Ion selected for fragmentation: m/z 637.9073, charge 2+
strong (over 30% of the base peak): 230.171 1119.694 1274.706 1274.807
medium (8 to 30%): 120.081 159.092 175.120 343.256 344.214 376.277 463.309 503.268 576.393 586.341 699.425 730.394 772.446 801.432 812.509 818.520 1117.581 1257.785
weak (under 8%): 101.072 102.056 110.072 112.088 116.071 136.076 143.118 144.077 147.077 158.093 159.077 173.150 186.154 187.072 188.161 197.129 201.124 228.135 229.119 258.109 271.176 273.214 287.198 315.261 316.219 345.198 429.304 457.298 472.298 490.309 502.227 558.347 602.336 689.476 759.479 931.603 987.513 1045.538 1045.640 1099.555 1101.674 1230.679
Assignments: 376.28 y1, 463.31 y2, 576.39 y3, 689.48 y4, 818.52 y5, 931.60 y6, 344.21 b1, 457.30 b2, 586.34 b3, 699.43 b4, 812.51 b5, 316.22 a1, 429.30 a2, 558.35 a3, 1274.81 precursor, 102.06 imm(E), 230.17 cleaved tag
Match: (+229.16)-NIELISK(+229.16)
P(correct): 99%
Modified residues: a TMT 6/10/11-plex tag on the N-terminus and a TMT 6/10/11-plex tag on K7
Chemical formula: C52[13C]8H105N11[15N]2O16
Error: -0.9 ppm
Intensity explained: 47%
Backbone bonds with an ion: 6 of 6
From protein: Beta sliding clamp (dnaN, Q0KFR7)
Taxon: Cupriavidus necator
Observed mass: 1273.800 Da
Order not fixed by the main ion series: none

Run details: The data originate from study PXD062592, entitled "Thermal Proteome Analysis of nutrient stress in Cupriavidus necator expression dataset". Species sampled: Cupriavidus necator H16. Sample details: strain: H16; material: cells. The protein sample was treated with trypsin for digestion. Spectra from Q Exactive. The peak lists were processed by MaxQuant, which moves fragments of known charge to their 1+ m/z.